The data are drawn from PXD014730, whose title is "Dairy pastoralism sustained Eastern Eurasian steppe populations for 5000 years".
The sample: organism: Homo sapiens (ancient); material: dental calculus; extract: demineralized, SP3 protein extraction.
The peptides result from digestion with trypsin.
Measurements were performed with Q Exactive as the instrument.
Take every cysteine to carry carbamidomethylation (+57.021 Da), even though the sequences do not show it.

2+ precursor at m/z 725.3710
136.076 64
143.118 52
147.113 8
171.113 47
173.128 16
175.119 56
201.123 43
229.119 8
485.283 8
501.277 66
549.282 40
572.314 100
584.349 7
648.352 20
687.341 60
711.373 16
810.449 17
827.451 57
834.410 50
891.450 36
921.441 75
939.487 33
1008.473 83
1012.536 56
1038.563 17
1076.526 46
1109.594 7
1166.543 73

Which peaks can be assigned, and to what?
572.314 y6; 1008.473 y10; 921.441 y9; 1166.543 y12; 501.277 y5; 687.341 y7; 175.119 y1; 143.118 a2; 834.410 y8; 171.113 b2

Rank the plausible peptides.
1) GILGTSSFDAPGTAR (confidence 99%)

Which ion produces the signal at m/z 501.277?
The ion y5 gives the peak at m/z 501.277; it corresponds to the last 5 residues (PGTAR), charge 1+.